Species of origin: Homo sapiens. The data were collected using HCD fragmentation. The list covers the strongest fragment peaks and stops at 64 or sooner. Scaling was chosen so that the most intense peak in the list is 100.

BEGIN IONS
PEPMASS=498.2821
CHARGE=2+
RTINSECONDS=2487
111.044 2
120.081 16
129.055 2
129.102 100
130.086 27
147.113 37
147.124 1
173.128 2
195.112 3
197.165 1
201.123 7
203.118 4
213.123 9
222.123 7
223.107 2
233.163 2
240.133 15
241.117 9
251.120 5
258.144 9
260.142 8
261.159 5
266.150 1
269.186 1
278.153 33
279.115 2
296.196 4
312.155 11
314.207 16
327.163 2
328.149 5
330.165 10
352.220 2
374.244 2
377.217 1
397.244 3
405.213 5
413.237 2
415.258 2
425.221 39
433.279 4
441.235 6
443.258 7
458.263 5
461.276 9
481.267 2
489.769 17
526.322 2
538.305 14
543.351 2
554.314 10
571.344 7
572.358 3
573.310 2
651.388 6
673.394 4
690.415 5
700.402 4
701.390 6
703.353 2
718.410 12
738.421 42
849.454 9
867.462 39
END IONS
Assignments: y1-H2O (129.10); y6 (738.42); y3 (425.22); y7 (867.46); y1 (147.11); y2 (278.15); y1-NH3 (130.09); prec-NH3^2 (489.77); F immonium (120.08); internal SLI (314.21); b2-H2O (240.13); y4 (538.31); b6 (718.41); internal ESL-H2O (312.16); internal ESL (330.17); b5-NH3 (554.31); b7 (849.45); b2-NH3 (241.12); b2 (258.14); internal SLIF (461.28); y2-H2O (260.14); b5 (571.34); internal SL (201.12); b4-NH3 (441.24); b6-NH3 (701.39); y5 (651.39); internal FM-CO (251.12); internal IF (261.16); a6 (690.42); b4 (458.26); b3-NH3 (328.15); b6-H2O (700.40); internal SLI-H2O (296.20); a5 (543.35); internal FM (279.12); internal LIF (374.24); internal SL-CO (173.13); internal IF-CO (233.16); b3-H2O (327.16)
Potential peptides:
#1 KESLIFMK | 0.99
Modified residues: none
Elemental formula: C46H78N10O12S
Error: -2.5 ppm
Share of listed intensity explained: 88%
Precursor neutral mass: 994.550 Da